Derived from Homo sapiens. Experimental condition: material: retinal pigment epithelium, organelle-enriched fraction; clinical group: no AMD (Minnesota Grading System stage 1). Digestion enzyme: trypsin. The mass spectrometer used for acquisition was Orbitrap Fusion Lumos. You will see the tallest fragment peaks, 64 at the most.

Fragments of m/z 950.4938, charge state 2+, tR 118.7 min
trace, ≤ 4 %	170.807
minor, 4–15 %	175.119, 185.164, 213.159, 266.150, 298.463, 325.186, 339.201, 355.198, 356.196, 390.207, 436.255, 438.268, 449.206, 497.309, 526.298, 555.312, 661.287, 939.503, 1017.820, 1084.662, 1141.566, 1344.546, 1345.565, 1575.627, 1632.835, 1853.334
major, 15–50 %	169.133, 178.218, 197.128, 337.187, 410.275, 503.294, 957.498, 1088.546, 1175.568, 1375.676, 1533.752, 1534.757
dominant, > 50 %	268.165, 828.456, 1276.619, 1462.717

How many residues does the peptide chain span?
Number of residues: 19.

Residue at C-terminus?
Arginine, R.

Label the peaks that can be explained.
175.119 (y1+ +R), 390.207 (y4+ +SGA), 503.294 (y5+ +L), 828.456 (y8+ +PLD), 957.498 (y9+ +E), 1088.546 (y10+ +M), 1175.568 (y11+ +S), 1276.619 (y12+ +T), 1375.676 (y13+ +V), 1462.717 (y14+ +S), 1533.752 (y15+ +A), 1632.835 (y16+ +V), 268.165 (b3+ +GLP), 438.268 (b5+ +VA), 410.275 (a5+), 169.133 (int(PV-CO)), 197.128 (int(PV)), 355.198 (int(PVAS)), 555.312 (int(PVASVT)), 1534.757 (y15+ iso1)

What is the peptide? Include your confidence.
GLPVASVTSMEPLDLSGAR
Chance of being right: 0.99